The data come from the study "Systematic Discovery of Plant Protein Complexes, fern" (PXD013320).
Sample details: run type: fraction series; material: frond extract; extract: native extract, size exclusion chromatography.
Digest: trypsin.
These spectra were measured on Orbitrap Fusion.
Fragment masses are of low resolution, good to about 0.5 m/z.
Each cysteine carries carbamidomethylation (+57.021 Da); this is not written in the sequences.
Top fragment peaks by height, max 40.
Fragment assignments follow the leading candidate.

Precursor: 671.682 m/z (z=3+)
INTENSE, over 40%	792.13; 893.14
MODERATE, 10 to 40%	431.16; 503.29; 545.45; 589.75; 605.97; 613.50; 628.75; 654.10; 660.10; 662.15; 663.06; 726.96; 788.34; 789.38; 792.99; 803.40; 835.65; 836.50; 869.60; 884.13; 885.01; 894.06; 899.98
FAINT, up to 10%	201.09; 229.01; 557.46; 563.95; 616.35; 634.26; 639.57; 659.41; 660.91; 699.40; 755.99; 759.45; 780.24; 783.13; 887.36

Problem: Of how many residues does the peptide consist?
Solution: 18 residues in total.

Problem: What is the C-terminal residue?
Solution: Arginine (R)

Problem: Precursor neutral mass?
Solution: (m/z − 1.00728) × 3 = 2012.024 Da.

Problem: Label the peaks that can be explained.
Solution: {"503.29": "y4", "616.35": "y5 +I", "788.34": "y7 +DG", "887.36": "y8 +V", "605.97": "y11^2 +PPE", "792.13": "y14^2 +PFK", "835.65": "y15^2 +S", "893.14": "y16^2 +D", "229.01": "b2 +DI", "431.16": "b4 +DS", "803.40": "b7 +PFK", "563.95": "b10^2 +PPE", "613.50": "b11^2 +V", "699.40": "b13^2 +DG", "755.99": "b14^2 +I", "869.60": "b16^2 +NI", "884.13": "y16-18^2", "201.09": "a2", "557.46": "y10^2 or y15^3", "789.38": "y7 13C"}

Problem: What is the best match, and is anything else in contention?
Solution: {"DIDSPFKPPEVDGINITR": "confident"}

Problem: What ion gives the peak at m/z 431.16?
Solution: That's b4 at m/z 431.16, in other words the first 4 residues (DIDS), charge 1+.

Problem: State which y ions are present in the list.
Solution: y4, y5, y7, y8, y11, y14, y15 and y16.

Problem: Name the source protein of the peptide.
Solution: Diphosphomevalonate decarboxylase (KP509_03G050200, A0A8T2V3X2), residues 364 to 381.